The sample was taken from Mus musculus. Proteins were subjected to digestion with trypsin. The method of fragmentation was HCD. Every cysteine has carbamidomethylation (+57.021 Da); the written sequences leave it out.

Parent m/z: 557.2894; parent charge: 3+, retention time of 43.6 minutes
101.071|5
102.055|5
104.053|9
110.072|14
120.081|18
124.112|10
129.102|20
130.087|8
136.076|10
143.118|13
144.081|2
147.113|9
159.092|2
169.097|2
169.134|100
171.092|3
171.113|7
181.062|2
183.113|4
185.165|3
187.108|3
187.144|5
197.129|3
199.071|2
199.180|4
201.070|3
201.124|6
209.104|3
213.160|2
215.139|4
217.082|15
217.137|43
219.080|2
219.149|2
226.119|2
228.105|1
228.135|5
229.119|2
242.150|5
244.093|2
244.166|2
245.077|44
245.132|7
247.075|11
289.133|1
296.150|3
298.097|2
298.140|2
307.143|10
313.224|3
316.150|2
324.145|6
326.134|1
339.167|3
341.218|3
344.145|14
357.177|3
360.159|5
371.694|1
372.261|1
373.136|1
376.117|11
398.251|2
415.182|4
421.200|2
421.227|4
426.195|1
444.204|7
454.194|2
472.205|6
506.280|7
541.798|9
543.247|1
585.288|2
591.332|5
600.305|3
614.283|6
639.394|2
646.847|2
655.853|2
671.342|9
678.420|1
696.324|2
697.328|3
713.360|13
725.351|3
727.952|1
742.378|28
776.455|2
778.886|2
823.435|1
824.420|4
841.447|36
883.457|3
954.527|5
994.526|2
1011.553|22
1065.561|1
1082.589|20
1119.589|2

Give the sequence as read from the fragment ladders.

The neutral mass is 1668.846 Da for the 3+ precursor at m/z 557.2894.

We read the y series from the C-terminus, starting from water plus a proton (19.018):
y1 147.113: +128.095 = K
y2 307.143: +160.030 = C(+57.02)
y3 444.204: +137.061 = H
y4 600.305: +156.101 = R
y5 671.342: +71.037 = A
y6 742.378: +71.036 = A
y7 841.447: +99.069 = V
y8 954.527: +113.080 = L/I
y9 1011.553: +57.026 = G
y10 1082.589: +71.036 = A
From the final y ion to the whole peptide (MH+): 587.26 = an open gap

b ions, from the N-terminus, starting at a proton (1.007):
b2 245.132: +244.125 = a gap, perhaps F + P, or L/I + M
b3 360.159: +115.027 = D

Between the cleavages of b 360.159 and y 1082.589, by the precursor mass: 228.11 = a gap, perhaps D + L/I, or E + V, or M + P

Reading, N- to C-terminus: [244.125]D[228.11]AGLVAARHCK (unresolved stretches are given as masses). Each L may be isoleucine.

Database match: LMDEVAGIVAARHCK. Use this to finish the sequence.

244.125: LM, 244.125 by calculation
228.11: EV, 228.111 by calculation
Calculated mass 1668.844 Da; observed 1668.846 Da.

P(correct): 99%
Interpreted peaks: 102.055 is E immonium, 104.053 is M immonium, 110.072 is H immonium, 129.102 is y1-H2O, 130.087 is y1-NH3, 147.113 is y1, 217.137 is a2, 228.135 is int(VAG), 242.150 is int(AGI), 245.132 is b2, 289.133 is y2-H2O, 307.143 is y2, 326.134 is int(DEV-H2O), 341.218 is int(VAGI), 344.145 is int(DEV), 357.177 is int(EVAG), 360.159 is b3, 371.694 is y6++, 376.117 is int(MDE), 398.251 is int(VAAR), 415.182 is int(DEVA), 421.227 is y7++, 426.195 is y3-H2O, 444.204 is y3, 506.280 is y9++, 541.798 is y10++, 591.332 is y11++, 600.305 is y4, 646.847 is y12-H2O++, 655.853 is y12++, 671.342 is y5, 725.351 is y6-NH3, 742.378 is y6, 778.886 is y14++, 824.420 is y7-NH3, 841.447 is y7, 954.527 is y8, 994.526 is y9-NH3, 1011.553 is y9, 1065.561 is y10-NH3, 1082.589 is y10